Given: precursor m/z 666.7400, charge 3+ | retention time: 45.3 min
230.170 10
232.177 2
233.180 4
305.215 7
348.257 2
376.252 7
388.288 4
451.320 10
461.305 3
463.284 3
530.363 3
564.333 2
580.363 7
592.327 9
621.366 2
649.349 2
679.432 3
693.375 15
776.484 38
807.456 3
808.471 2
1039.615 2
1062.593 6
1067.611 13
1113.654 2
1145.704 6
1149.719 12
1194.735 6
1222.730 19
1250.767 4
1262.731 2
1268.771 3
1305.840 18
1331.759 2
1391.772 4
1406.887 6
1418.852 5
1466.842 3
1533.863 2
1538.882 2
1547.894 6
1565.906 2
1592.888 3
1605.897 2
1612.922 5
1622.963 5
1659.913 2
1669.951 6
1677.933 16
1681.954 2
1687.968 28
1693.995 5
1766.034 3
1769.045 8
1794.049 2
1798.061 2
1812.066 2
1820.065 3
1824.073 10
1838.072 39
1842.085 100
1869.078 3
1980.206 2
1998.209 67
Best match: (tmtpro)-ASETPK(tmtpro)PVEK(tmtpro)
Estimated probability: 0.99
Other possibilities: none
PTMs: a TMTpro tag on the N-terminus, a TMTpro tag on K6 and a TMTpro tag on K10 | Molecular formula: C71[13C]21H155N15[15N]6O26 | Monoisotopic mass: 1997.1979 Da | Precursor mass error: +0.1 ppm | Share of listed intensity explained: 40% | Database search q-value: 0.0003 | Observed mass: 1997.198 Da | Order taken from the database: P5-K6
Peak annotations:
230.170 10 n/a
232.177 2 n/a
233.180 4 n/a
305.215 7 intact tag
348.257 2 a1+
376.252 7 b1+
388.288 4 n/a
451.320 10 y1+
461.305 3 n/a
463.284 3 b2+
530.363 3 n/a
564.333 2 a3+
580.363 7 y2+
592.327 9 b3+
621.366 2 n/a
649.349 2 n/a
679.432 3 y3+
693.375 15 b4+
776.484 38 y4+
807.456 3 n/a
808.471 2 n/a
1039.615 2 n/a
1062.593 6 n/a
1067.611 13 n/a
1113.654 2 n/a
1145.704 6 n/a
1149.719 12 n/a
1194.735 6 a6+
1222.730 19 b6+
1250.767 4 n/a
1262.731 2 n/a
1268.771 3 n/a
1305.840 18 y6+
1331.759 2 n/a
1391.772 4 n/a
1406.887 6 y7+
1418.852 5 b8+
1466.842 3 n/a
1533.863 2 n/a
1538.882 2 n/a
1547.894 6 b9+
1565.906 2 n/a
1592.888 3 n/a
1605.897 2 n/a
1612.922 5 n/a
1622.963 5 y9+
1659.913 2 n/a
1669.951 6 n/a
1677.933 16 n/a
1681.954 2 n/a
1687.968 28 n/a
1693.995 5 n/a
1766.034 3 n/a
1769.045 8 n/a
1794.049 2 n/a
1798.061 2 n/a
1812.066 2 n/a
1820.065 3 n/a
1824.073 10 n/a
1838.072 39 n/a
1842.085 100 n/a
1869.078 3 n/a
1980.206 2 n/a
1998.209 67 p+

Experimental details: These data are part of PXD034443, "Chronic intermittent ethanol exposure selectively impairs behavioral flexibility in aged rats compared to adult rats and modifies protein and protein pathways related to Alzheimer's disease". Sample species: Rattus norvegicus. Young adult (8 weeks) and aged (70 weeks) rats received ethanol or water by gavage every other day ten times, then were tested for spatial memory and behavioral flexibility. Hippocampal proteomes and phosphoproteomes were compared between ethanol- and water-treated rats within each age group using TMTpro multiplexing, with one plex per age group fractionated into many runs. Sample conditions: material: hippocampus; time: young adult (8 weeks old at start); tmt mix: ethanol gavage and water gavage rats; fraction: 4. The protein sample was treated with trypsin for digestion. Tandem mass spectra were obtained on Q Exactive HF.